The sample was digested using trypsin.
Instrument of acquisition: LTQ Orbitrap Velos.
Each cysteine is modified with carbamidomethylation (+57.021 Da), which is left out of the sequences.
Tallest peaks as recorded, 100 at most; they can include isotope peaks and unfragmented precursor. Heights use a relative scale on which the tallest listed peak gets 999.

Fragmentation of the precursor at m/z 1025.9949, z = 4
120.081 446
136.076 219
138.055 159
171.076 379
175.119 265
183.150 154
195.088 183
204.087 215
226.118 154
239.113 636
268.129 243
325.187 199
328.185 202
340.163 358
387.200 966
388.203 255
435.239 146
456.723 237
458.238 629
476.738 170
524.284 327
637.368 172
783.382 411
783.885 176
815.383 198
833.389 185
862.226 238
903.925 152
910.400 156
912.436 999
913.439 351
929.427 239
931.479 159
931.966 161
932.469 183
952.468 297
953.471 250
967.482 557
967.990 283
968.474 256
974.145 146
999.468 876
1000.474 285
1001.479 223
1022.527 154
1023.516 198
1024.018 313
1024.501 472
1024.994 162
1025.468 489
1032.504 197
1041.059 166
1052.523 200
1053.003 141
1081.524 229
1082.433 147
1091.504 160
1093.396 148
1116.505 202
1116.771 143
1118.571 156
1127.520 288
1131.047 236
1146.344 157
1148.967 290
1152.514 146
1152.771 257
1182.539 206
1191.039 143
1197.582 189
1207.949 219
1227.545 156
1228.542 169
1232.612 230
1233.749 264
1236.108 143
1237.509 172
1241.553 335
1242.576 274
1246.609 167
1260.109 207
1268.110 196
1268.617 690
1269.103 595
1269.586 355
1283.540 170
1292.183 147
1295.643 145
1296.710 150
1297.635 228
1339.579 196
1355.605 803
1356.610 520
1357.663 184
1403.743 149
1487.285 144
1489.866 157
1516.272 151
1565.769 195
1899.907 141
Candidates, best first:
1) THTIAINNAN(deam)TFQHQLGALGCSANPINNQSPGNWAPDR | 0.35
2) THTIAINN(deam)ANTFQHQLGALGCSANPINNQSPGNWAPDR | 0.20
3) THTIAIN(deam)NANTFQHQLGALGCSANPINNQSPGNWAPDR | 0.20
4) THTIAINNANTFQ(deam)HQLGALGCSANPINNQSPGNWAPDR | 0.10
Too few site-determining ions to place the modification firmly.
Measured neutral mass: 4099.950 Da
Assigned peaks, taking the likeliest candidate:
- immonium F, 120.081
- y1, 175.119
- b2, 239.113
- int NPI, 325.187
- b3, 340.163
- y3, 387.200
- y3 M+1, 388.203
- b4-H2O, 435.239
- y8++, 456.723
- y4, 458.238
- b5, 524.284
- b6, 637.368
- y14++, 783.382
- y14++ M+1, 783.885
- y7, 815.383
- y8, 912.436
- y8 M+1, 913.439
- b17++, 931.966
- b17++ M+1, 932.469
- b18++, 967.482
- b18++ M+1, 967.990
- y9, 999.468
- y9 M+1, 1000.474
- y9 M+2, 1001.479
- b19++, 1024.018
- b20++, 1052.523
- y10, 1127.520
- y11, 1241.553
- b24-NH3++, 1260.109
- b24++, 1268.617
- y24++, 1269.103
- y12, 1355.605
- y12 M+1, 1356.610
- y14, 1565.769